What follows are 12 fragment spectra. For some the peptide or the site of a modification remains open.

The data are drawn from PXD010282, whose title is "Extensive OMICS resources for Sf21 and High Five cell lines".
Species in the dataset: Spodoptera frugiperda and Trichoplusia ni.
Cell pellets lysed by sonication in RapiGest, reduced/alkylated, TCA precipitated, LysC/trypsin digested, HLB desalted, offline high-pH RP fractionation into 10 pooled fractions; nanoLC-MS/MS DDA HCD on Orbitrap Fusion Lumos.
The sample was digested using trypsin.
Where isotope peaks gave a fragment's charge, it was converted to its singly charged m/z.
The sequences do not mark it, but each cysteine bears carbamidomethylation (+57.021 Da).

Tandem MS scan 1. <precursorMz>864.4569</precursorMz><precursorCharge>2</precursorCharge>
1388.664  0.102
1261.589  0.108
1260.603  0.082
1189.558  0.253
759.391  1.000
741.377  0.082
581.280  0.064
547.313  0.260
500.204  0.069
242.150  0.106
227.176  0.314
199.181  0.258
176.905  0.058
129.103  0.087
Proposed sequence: LILGAASEDVPN[Deamidated]SAEIK (confidence 90%)
Modifications: deamidation on N12
Bonds covered: 6 of 16
Precursor neutral mass: 1726.899 Da
Residues whose order the peaks leave open: G4-A5, S7-V10, P11-N12, S13-K17
Peak labels: 759.391 = y7 | 227.176 = b2 | 547.313 = y5 | 199.181 = a2 | 1189.558 = y11 | 242.150 = int LGA | 1388.664 = y14 | 129.103 = y1-H2O | 741.377 = y7-H2O | 1260.603 = y12 | 500.204 = int PN[Deamidated]SAE

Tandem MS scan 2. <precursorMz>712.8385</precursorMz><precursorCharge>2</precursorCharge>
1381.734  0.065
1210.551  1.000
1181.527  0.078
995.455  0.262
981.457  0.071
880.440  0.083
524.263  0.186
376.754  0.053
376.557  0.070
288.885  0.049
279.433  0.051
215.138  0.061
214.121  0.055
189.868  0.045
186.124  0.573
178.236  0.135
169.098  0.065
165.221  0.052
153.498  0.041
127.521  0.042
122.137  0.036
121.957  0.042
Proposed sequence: NVSQDENIYWR picked at isotope +1 (confidence 65%)
Precursor neutral mass: 1423.662 Da (M+1 peak)
Peak labels: 1210.551 = y9 | 186.124 = a2 | 995.455 = y7 | 524.263 = y3 | 880.440 = y6 | 214.121 = b2

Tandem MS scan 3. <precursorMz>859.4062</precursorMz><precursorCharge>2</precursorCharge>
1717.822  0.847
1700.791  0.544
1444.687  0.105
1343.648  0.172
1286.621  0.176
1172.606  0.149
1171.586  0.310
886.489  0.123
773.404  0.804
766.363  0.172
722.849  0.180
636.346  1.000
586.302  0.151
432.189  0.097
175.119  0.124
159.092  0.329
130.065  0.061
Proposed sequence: WSTGN[Deamidated]GNNLHGIQYR (confidence 99%)
Modifications: deamidation on N5
Bonds covered: 9 of 14
Precursor neutral mass: 1716.798 Da
Residues whose order the peaks leave open: G6-N8, G11-Y14
Peak labels: 636.346 = y5 | 773.404 = y6 | 159.092 = W immonium | 1171.586 = y10 | 722.849 = y13 2+ | 1286.621 = y11 | 1343.648 = y12 | 766.363 = y14 2+ | 586.302 = y10 2+ | 175.119 = y1 | 886.489 = y7 | 1444.687 = y13 | 432.189 = b4

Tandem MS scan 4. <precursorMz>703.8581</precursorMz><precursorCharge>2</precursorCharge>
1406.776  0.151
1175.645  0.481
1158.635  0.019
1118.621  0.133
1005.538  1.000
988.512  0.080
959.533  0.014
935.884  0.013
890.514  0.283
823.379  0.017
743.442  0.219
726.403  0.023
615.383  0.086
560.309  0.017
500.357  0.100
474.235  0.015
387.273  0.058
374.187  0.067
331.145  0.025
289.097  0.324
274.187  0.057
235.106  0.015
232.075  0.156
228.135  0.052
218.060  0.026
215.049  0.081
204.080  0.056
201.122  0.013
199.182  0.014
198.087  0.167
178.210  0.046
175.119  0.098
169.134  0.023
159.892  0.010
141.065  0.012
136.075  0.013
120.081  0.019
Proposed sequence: ACGLN[Deamidated]FQDLIVR (confidence 99%)
Modifications: deamidation on N5
Bonds covered: 10 of 11
Precursor neutral mass: 1405.702 Da
Residues whose order the peaks leave open: A1-C2
Peak labels: 1005.538 = y8 | 1175.645 = y10 | 289.097 = b3 | 890.514 = y7 | 743.442 = y6 | 232.075 = b2 | 1118.621 = y9 | 500.357 = y4 | 175.119 = y1 | 615.383 = y5 | 988.512 = y8-NH3 | 387.273 = y3 | 274.187 = y2 | 204.080 = a2 | 218.060 = int CG | 331.145 = int CGL | 120.081 = F immonium

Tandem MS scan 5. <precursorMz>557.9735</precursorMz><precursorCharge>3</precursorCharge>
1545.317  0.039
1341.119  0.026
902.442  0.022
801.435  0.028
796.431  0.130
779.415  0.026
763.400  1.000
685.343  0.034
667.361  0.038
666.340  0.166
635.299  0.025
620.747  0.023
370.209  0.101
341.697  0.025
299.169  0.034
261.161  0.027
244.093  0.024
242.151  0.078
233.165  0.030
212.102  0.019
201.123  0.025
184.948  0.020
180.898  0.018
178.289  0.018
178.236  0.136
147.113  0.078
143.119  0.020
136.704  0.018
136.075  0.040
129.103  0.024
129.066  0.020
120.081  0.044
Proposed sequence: LQQIQAGGLPN[Deamidated]GLSFK (confidence 70%)
Precursor neutral mass: 1670.899 Da
Peak labels: 763.400 = y7 | 666.340 = y6 | 796.431 = b8 | 370.209 = b3 | 242.151 = b2 | 147.113 = y1 | 120.081 = F immonium | 201.123 = int LS | 129.103 = y1-H2O | 129.066 = int AG

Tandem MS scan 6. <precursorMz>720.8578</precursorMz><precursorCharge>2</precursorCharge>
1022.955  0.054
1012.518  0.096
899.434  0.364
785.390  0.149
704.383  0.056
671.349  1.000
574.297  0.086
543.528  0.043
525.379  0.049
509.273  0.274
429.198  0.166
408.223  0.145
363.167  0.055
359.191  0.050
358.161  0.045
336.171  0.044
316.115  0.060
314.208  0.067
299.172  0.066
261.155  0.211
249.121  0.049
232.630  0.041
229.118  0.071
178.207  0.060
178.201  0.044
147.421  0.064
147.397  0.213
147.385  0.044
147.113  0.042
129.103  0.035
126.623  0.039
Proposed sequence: IN[Deamidated]EALNNPPTSGGR (confidence 98%)
Modifications: deamidation on N2
Bonds covered: 7 of 13
Precursor neutral mass: 1439.701 Da
Residues whose order the peaks leave open: I1-N2, P9-R14
Peak labels: 671.349 = y7 | 899.434 = y9 | 429.198 = b4 | 785.390 = y8 | 1012.518 = y10 | 574.297 = y6 | 229.118 = b2 | 299.172 = int ALN | 316.115 = int N[Deamidated]EA | 358.161 = b3

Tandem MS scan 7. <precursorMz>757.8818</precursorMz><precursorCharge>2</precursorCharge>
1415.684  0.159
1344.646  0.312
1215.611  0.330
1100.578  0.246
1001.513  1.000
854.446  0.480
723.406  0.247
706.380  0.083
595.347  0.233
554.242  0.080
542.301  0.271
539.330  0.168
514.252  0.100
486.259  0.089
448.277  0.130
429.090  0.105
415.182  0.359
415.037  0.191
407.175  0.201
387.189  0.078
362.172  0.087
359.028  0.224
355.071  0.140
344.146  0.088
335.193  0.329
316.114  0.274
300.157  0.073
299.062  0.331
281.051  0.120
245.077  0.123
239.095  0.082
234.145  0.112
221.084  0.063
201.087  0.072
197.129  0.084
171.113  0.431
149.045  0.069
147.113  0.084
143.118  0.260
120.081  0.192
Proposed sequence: VAEDVFMQFITSK (confidence 99%)
Modifications: none
Bonds covered: 12 of 12
Precursor neutral mass: 1513.749 Da
Termini: one end was not made by the enzyme
Residues whose order the peaks leave open: none
Peak labels: 1001.513 = y8 | 854.446 = y7 | 171.113 = b2 | 415.182 = b4 | 1215.611 = y10 | 335.193 = y3 | 1344.646 = y11 | 316.114 = int AED | 143.118 = a2 | 723.406 = y6 | 1100.578 = y9 | 595.347 = y5 | 407.175 = int FMQ | 120.081 = F immonium | 1415.684 = y12 | 448.277 = y4 | 245.077 = int ED | 234.145 = y2 | 514.252 = b5 | 486.259 = a5 | 344.146 = int EDV | 362.172 = int DVF | 147.113 = y1 | 706.380 = y6-NH3 | 554.242 = int FMQF | 387.189 = a4 | 300.157 = b3 | 201.087 = int AE

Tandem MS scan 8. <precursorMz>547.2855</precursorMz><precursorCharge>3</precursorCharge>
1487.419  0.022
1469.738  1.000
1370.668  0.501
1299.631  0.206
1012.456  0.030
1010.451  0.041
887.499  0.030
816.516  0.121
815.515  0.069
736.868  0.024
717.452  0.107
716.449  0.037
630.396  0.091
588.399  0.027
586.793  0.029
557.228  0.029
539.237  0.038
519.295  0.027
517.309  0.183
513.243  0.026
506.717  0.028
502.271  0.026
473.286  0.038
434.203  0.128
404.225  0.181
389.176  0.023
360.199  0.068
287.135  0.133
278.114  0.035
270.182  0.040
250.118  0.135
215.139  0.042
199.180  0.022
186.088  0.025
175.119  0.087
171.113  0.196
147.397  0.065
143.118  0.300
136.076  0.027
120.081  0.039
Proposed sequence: AVVAQFDAGELITQR plus a sodium ion in place of a proton (+21.982 Da), site not determined (confidence 90%)
Precursor neutral mass: 1638.835 Da
Peak labels: 1469.738 = y13 | 1370.668 = y12 | 143.118 = a2 | 1299.631 = y11 | 171.113 = b2 | 517.309 = y4 | 404.225 = y3 | 630.396 = y5 | 175.119 = y1 | 215.139 = int IT | 1010.451 = b10 | 270.182 = b3 | 120.081 = F immonium | 887.499 = y8

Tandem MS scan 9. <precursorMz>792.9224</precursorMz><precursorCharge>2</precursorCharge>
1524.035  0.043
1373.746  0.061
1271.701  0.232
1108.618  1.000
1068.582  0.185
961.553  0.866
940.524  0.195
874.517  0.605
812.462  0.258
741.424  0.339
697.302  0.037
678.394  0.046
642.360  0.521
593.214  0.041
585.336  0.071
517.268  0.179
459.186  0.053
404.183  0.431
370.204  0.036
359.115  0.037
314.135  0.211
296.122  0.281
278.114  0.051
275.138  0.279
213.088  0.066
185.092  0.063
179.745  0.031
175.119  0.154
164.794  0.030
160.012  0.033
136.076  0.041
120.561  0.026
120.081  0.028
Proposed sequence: [Formyl]-FVELQQAVGPELAR (confidence 90%)
Modifications: formylation on the N-terminus
Bonds covered: 9 of 13
Precursor neutral mass: 1583.830 Da
Residues whose order the peaks leave open: F1-V2, P10-A13
Peak labels: 642.360 = y6 | 404.183 = b3 | 741.424 = y7 | 275.138 = b2 | 812.462 = y8 | 940.524 = y9 | 1068.582 = y10 | 517.268 = b4 | 175.119 = y1 | 585.336 = y5 | 120.081 = F immonium

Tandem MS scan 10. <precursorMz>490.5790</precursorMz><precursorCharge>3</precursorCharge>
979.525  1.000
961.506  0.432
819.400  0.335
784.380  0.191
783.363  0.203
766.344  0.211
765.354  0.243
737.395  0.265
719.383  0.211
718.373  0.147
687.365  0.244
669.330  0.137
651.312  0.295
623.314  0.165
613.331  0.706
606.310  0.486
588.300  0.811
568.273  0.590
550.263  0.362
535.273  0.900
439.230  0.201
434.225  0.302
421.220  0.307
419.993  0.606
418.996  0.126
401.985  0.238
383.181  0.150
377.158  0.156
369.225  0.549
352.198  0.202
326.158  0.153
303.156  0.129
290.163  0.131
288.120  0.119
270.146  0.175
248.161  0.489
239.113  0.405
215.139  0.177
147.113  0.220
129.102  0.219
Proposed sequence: no peptide assigned
Precursor neutral mass: 1468.715 Da

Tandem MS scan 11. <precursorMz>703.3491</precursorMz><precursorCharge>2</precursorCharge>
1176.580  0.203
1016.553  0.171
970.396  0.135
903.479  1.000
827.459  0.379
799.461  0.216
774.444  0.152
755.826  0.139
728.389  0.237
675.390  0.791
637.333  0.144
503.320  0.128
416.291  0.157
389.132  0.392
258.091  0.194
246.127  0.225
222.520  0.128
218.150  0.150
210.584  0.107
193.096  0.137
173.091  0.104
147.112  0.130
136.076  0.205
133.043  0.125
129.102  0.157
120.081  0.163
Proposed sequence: MPCIEVGDSVVAK picked at isotope +1 (confidence 99%)
Modifications: only the fixed ones
Bonds covered: 9 of 12
Precursor neutral mass: 1404.684 Da (M+1 peak)
Residues whose order the peaks leave open: V6-D8
Peak labels: 903.479 = y9 | 389.132 = b3 | 1176.580 = y11 | 258.091 = int PC | 1016.553 = y10 | 416.291 = y4 | 129.102 = y1-H2O | 774.444 = y8 | 218.150 = y2 | 637.333 = y12 2+ | 147.112 = y1 | 503.320 = y5 | 133.043 = C(cam) immonium

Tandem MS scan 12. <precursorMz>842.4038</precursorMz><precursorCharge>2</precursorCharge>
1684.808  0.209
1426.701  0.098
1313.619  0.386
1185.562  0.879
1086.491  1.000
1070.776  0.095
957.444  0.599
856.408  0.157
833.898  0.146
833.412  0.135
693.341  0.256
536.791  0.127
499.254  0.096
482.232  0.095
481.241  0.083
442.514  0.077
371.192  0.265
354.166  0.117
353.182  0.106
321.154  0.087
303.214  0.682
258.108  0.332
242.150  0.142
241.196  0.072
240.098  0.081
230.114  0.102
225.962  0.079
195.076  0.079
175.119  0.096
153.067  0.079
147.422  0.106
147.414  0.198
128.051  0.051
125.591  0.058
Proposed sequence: QELQVETYGSMDKR (confidence 99%)
Modifications: none
Bonds covered: 9 of 13
Precursor neutral mass: 1682.793 Da
Termini: one end was not made by the enzyme
Residues whose order the peaks leave open: Q1-E2, G9-D12
Peak labels: 1086.491 = y9 | 1185.562 = y10 | 303.214 = y2 | 957.444 = y8 | 1313.619 = y11 | 258.108 = b2 | 371.192 = b3 | 693.341 = y6 | 856.408 = y7 | 833.898 = p-NH3 2+ | 242.150 = int LQ | 833.412 = p-H2O 2+ | 354.166 = b3-NH3 | 353.182 = b3-H2O | 230.114 = a2 | 1426.701 = y12 | 175.119 = y1 | 499.254 = b4 | 482.232 = b4-NH3 | 481.241 = b4-H2O | 240.098 = b2-H2O